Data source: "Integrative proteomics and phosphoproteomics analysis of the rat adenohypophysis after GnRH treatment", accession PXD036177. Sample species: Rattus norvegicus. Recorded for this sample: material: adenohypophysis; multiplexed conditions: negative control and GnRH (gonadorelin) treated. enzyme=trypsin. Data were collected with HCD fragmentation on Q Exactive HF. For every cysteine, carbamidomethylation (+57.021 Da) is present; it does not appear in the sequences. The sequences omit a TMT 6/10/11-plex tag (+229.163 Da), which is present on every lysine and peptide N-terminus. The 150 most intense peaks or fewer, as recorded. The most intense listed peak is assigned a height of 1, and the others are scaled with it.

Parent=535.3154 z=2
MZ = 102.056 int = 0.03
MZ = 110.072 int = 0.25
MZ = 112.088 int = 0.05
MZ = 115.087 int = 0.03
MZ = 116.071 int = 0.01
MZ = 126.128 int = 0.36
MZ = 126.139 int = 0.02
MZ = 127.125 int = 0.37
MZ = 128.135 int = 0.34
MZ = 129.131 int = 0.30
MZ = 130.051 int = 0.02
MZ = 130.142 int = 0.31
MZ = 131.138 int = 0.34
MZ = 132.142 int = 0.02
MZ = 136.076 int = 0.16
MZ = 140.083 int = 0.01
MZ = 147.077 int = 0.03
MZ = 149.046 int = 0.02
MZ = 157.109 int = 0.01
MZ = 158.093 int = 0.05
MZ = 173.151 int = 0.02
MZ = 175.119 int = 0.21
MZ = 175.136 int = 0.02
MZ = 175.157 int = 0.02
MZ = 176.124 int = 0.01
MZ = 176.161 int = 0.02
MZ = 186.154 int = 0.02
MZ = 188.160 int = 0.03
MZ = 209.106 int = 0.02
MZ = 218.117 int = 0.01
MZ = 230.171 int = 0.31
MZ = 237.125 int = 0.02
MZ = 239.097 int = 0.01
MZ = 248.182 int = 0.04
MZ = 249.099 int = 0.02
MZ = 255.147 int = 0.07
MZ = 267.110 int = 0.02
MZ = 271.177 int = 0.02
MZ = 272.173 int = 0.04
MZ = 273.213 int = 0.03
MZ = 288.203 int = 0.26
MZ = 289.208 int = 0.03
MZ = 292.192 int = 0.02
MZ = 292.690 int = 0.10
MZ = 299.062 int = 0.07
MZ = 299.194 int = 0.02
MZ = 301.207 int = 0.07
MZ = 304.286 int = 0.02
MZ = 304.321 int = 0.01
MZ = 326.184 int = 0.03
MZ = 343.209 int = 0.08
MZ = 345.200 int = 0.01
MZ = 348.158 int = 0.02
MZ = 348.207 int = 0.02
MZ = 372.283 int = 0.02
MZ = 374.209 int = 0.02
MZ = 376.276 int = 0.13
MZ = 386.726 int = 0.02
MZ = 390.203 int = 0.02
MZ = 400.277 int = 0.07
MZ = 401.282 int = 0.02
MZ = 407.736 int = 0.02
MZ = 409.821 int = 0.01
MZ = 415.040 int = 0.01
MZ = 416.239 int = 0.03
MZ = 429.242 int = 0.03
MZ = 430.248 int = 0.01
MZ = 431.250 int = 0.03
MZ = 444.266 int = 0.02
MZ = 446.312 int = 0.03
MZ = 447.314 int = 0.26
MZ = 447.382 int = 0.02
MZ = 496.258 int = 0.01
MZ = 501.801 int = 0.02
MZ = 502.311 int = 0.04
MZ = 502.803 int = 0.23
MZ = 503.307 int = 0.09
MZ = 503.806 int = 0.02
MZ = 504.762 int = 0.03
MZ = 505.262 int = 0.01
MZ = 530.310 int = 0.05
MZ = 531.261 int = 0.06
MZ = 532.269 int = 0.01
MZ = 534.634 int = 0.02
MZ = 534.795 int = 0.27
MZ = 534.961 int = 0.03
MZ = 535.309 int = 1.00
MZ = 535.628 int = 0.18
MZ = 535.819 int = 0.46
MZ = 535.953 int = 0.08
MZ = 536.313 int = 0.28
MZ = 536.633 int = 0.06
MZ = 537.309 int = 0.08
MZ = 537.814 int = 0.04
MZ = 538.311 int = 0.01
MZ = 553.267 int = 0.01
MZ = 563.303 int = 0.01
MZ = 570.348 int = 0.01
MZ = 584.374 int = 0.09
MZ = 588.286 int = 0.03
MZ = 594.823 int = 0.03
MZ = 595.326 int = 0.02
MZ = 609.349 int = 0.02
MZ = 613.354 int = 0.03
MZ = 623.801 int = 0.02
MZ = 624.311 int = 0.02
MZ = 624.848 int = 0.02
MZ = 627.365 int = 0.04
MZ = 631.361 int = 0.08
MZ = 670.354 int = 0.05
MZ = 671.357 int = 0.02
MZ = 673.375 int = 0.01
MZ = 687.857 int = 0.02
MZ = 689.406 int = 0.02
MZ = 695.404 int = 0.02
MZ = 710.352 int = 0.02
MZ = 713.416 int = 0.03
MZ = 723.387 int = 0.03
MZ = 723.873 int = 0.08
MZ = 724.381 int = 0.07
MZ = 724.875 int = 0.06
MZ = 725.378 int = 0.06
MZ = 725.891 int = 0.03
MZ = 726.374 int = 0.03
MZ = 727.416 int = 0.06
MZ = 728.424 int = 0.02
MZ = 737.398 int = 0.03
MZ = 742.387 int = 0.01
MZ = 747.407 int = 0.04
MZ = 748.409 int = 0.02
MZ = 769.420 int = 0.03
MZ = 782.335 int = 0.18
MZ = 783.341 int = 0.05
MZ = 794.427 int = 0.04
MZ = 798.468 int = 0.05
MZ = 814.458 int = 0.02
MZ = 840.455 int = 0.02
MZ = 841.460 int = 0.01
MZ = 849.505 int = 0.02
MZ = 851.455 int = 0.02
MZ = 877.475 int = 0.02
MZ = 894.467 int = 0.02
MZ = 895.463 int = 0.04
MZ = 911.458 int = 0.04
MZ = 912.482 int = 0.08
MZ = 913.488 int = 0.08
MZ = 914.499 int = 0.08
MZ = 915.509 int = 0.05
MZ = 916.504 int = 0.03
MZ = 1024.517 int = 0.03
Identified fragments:
mz,ion
175.12,y1 +R
272.17,y2 +P
343.21,y3 +A
670.35,y6 +PTE
769.42,y7 +V
301.21,b1 +A
400.28,b2 +V
727.42,b5 +PTE
798.47,b6 +A
157.11,y1-H2O
158.09,y1-NH3
255.15,y2-NH3
326.18,y3-NH3
273.21,a1
372.28,a2
102.06,imm(E)
112.09,imm(R-NH3)
230.17,whole tag
126.13,tag reporter
127.13,tag reporter
128.14,tag reporter
129.13,tag reporter
130.14,tag reporter
131.14,tag reporter
132.14,tag reporter M+1
176.12,y1 M+1
401.28,b2 M+1
671.36,y6 M+1
728.42,b5 M+1
Possible sequences:
1. AVPTEAPR - 95%
Elemental formula: C44[13C]4H81N12[15N]O14
Calculated monoisotopic mass: 1068.6130 Da
Mass error: +3.0 ppm
Intensity explained: 33%
Backbone bonds with an ion: 5 of 7
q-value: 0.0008
Protein match: Leucine zipper protein 1 (Luzp1, Q9ESV1)
Protein's organism: Rattus norvegicus
Measured neutral mass: 1068.616 Da
Order not shown by the fragments: P3-E5